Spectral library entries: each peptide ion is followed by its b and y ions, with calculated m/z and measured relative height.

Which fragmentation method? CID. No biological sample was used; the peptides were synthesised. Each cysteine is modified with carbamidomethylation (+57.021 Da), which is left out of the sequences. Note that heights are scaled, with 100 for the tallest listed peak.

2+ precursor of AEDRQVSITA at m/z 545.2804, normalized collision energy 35
(899.458 100%) "b8+"
(500.757 98%) "b9++"
(191.103 43%) "y2+"
(699.342 37%) "b6+"
(786.374 17%) "b7+"
(450.233 16%) "b8++"
(391.219 15%) "y4+"
(509.762 7%) "y9++"
(304.187 6%) "y3+"
(201.087 4%) "b2+"
(889.474 4%) "y8+"
(600.274 3%) "b5+"
(316.114 2%) "b3+"
(472.215 2%) "b4+"
(490.287 2%) "y5+"
(393.691 1%) "b7++"
(445.241 1%) "y8++"
(774.447 1%) "y7+"

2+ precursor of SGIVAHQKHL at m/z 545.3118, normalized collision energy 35
(821.463 100%) "b8+"
(269.161 61%) "y2+"
(733.410 59%) "y6+"
(416.743 54%) "y7++"
(662.373 48%) "y5+"
(479.764 43%) "b9++"
(258.145 27%) "b3+"
(693.368 27%) "b7+"
(565.309 25%) "b6+"
(832.479 25%) "y7+"
(473.285 18%) "y8++"
(357.213 12%) "b4+"
(525.314 12%) "y4+"
(428.250 11%) "b5+"
(501.796 11%) "y9++"
(367.209 9%) "y6++"
(397.256 9%) "y3+"
(331.690 4%) "y5++"

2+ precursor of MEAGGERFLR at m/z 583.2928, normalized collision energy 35
(453.251 100%) "y8++"
(575.213 34%) "b6+"
(991.467 17%) "b9+"
(261.090 7%) "b2+"
(435.271 7%) "y3+"
(731.314 6%) "b7+"
(175.119 5%) "y1+"
(517.773 5%) "y9++"
(417.733 3%) "y7++"
(591.373 3%) "y4+"
(878.383 3%) "b8+"
(288.203 2%) "y2+"
(332.127 2%) "b3+"
(389.149 2%) "b4+"
(496.237 2%) "b9++"
(834.458 2%) "y7+"
(905.495 2%) "y8+"

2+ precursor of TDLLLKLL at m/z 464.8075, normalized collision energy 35
(443.250 100%) "b4+"
(486.365 90%) "y4+"
(712.533 65%) "y6+"
(599.449 62%) "y5+"
(373.281 53%) "y3+"
(797.513 53%) "b7+"
(330.166 46%) "b3+"
(556.334 43%) "b5+"
(245.186 36%) "y2+"
(217.082 35%) "b2+"
(684.429 28%) "b6+"
(399.260 7%) "b7++"
(356.770 5%) "y6++"
(342.718 4%) "b6++"
(300.228 3%) "y5++"
(414.284 3%) "y7++"
(827.560 3%) "y7+"
(132.102 2%) "y1+"

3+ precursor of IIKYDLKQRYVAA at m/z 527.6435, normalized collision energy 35
(474.785 100%) "y8++"
(677.878 80%) "y11++"
(633.361 68%) "b5+"
(613.830 25%) "y10++"
(734.420 25%) "y12++"
(746.445 25%) "b6+"
(710.919 22%) "b11++"
(707.383 14%) "y6+"
(227.175 6%) "b2+"
(518.334 6%) "b4+"
(418.243 3%) "y7++"
(579.325 3%) "y5+"
(373.726 2%) "b6++"
(437.773 2%) "b7++"
(661.385 2%) "b10++"
(161.092 1%) "y2+"
(355.270 1%) "b3+"
(501.803 1%) "b8++"
(948.562 1%) "y8+"

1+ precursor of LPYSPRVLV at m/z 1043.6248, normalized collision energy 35
(926.546 100%) "b8+"
(714.393 90%) "b6+"
(670.425 71%) "y6+"
(583.393 64%) "y5+"
(833.488 38%) "y7+"
(813.462 33%) "b7+"
(930.541 12%) "y8+"
(461.239 7%) "b4+"
(486.340 5%) "y4+"
(330.239 3%) "y3+"
(558.292 3%) "b5+"
(374.207 1%) "b3+"